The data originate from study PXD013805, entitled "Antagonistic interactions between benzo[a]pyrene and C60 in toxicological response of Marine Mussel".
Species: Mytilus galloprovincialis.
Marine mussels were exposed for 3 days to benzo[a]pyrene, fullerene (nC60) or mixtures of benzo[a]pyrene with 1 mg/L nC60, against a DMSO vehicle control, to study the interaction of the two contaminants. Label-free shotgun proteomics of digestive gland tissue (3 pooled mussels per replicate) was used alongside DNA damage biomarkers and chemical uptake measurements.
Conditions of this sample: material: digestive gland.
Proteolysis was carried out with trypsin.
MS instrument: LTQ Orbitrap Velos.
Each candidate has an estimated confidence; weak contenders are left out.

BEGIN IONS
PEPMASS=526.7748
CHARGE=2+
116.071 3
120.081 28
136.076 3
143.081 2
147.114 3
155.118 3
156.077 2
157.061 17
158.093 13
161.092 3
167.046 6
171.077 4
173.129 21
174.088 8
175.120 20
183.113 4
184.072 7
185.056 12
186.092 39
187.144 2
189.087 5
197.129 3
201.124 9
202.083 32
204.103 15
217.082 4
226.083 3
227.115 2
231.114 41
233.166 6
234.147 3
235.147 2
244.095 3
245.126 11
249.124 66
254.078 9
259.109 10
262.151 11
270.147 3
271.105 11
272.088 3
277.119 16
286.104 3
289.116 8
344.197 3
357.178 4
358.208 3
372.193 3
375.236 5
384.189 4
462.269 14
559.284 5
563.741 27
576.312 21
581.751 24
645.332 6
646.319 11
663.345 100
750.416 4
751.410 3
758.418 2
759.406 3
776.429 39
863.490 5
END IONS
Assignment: EFISNSLSR [99%]
Modifications: none
Calculated mass: 1051.5298 Da
Precursor error: +5.0 ppm
Intensity explained: 64%
Bonds covered: 7 of 8
From protein: VWFA domain-containing protein (MGAL_10B016145, A0A8B6BU85)
Residues: 343-351
Fragment assignments: y1 = 175.12; y2 = 262.15; y3 = 375.24; y4 = 462.27; y5 = 576.31; y6 = 663.35; y7 = 776.43; b2 = 277.12; y1-NH3 = 158.09; y2-NH3 = 245.13; y3-NH3 = 358.21; y5-NH3 = 559.28; y6-H2O = 645.33; y6-NH3 = 646.32; y7-H2O = 758.42; y7-NH3 = 759.41; b2-H2O = 259.11; b3-H2O = 372.19; a2 = 249.12; internal IS-CO = 173.13; internal SN-CO = 174.09; internal IS-H2O = 183.11; internal SN-H2O = 184.07; internal IS = 201.12; internal SN = 202.08; internal SNS-H2O = 271.11; internal SNS = 289.12; Imm-F = 120.08